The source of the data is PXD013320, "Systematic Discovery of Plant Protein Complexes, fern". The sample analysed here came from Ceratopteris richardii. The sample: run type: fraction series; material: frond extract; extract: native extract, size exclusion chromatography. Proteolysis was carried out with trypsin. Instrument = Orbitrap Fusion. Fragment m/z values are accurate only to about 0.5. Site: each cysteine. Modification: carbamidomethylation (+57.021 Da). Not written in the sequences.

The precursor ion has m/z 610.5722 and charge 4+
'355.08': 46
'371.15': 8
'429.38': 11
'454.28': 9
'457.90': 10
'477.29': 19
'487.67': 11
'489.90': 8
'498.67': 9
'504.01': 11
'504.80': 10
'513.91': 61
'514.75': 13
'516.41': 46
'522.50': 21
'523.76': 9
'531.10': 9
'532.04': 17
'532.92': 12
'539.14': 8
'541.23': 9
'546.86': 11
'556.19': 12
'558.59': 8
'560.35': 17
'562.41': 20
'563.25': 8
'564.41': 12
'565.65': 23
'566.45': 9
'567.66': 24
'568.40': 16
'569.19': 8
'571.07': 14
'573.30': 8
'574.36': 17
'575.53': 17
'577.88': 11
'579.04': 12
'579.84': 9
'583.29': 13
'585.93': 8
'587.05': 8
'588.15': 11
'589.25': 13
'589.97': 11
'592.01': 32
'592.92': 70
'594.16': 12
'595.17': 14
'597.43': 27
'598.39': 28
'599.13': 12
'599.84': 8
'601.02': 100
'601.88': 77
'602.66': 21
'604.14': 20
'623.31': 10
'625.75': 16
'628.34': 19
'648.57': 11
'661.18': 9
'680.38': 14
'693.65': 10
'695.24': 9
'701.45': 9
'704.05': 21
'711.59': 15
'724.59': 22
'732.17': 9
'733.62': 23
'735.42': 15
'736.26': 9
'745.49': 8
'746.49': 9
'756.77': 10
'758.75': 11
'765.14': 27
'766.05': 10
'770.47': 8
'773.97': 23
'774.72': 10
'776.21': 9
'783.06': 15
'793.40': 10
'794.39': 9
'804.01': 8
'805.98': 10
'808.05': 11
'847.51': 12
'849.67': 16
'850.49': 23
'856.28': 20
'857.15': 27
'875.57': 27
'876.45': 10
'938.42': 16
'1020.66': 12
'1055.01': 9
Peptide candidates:
1. MHQTGRPVLVGTTSVEQSEALAK: high, 99%
Chemical formula: C103H175N31O35S | Theoretical neutral mass: 2438.2588 Da | Matched intensity: 8% | Bonds covered: 6 of 22 | Source protein: Protein translocase subunit SecA (KP509_02G067600, A0A8T2V6N6) | Taxon: Ceratopteris richardii | Order not shown by the fragments: H2-L9, V10-S14, Q17-A20, L21-K23
Fragment assignments: 746.49 = y7 | 875.57 = y8 | 770.47 = y22 3+ | 1020.66 = b9 | 733.62 = b14 2+ | 783.06 = b15 2+ | 847.51 = b16 2+ | 1055.01 = b20 2+ | 876.45 = y8 isotope